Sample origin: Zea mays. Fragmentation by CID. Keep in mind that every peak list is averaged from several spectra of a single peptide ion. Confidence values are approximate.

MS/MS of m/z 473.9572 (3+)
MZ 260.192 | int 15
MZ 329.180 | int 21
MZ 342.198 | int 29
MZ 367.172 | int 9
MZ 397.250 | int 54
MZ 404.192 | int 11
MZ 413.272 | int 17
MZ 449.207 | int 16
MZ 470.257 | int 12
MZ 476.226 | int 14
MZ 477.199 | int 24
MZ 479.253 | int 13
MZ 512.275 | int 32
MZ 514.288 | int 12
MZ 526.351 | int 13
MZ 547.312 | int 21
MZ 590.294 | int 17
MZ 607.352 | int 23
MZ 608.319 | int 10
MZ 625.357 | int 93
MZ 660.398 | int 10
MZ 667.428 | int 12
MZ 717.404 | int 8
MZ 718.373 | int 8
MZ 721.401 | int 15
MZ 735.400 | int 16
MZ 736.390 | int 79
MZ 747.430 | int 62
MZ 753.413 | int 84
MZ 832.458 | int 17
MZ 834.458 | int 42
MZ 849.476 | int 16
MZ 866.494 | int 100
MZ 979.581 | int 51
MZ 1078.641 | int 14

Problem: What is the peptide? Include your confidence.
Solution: LLDVLLQLDHLK [0.99]

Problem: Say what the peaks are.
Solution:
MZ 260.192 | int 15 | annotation y(2)
MZ 329.180 | int 21 | annotation ?
MZ 342.198 | int 29 | annotation b(3)
MZ 367.172 | int 9 | annotation ?
MZ 397.250 | int 54 | annotation y(3)
MZ 404.192 | int 11 | annotation ?
MZ 413.272 | int 17 | annotation ?
MZ 449.207 | int 16 | annotation ?
MZ 470.257 | int 12 | annotation int LQLD
MZ 476.226 | int 14 | annotation ?
MZ 477.199 | int 24 | annotation ?
MZ 479.253 | int 13 | annotation int LDHL
MZ 512.275 | int 32 | annotation y(4)
MZ 514.288 | int 12 | annotation ?
MZ 526.351 | int 13 | annotation ?
MZ 547.312 | int 21 | annotation ?
MZ 590.294 | int 17 | annotation ?
MZ 607.352 | int 23 | annotation y(5)-H2O
MZ 608.319 | int 10 | annotation ?
MZ 625.357 | int 93 | annotation y(5)
MZ 660.398 | int 10 | annotation ?
MZ 667.428 | int 12 | annotation b(6)
MZ 717.404 | int 8 | annotation ?
MZ 718.373 | int 8 | annotation ?
MZ 721.401 | int 15 | annotation ?
MZ 735.400 | int 16 | annotation y(6)-H2O
MZ 736.390 | int 79 | annotation y(6)-NH3
MZ 747.430 | int 62 | annotation ?
MZ 753.413 | int 84 | annotation y(6)
MZ 832.458 | int 17 | annotation ?
MZ 834.458 | int 42 | annotation ?
MZ 849.476 | int 16 | annotation y(7)-NH3
MZ 866.494 | int 100 | annotation y(7)
MZ 979.581 | int 51 | annotation y(8)
MZ 1078.641 | int 14 | annotation y(9)

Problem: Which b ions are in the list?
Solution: b3 and b6.

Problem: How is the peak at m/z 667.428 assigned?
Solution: That peak, m/z 667.428, is b(6): the first 6 residues (LLDVLL), charge 1+.

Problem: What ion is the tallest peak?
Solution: m/z 866.494 is labelled y(7), which refers to the last 7 residues (LQLDHLK), charge 1+.

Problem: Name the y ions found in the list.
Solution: y2, y3, y4, y5, y6, y7, y8 and y9.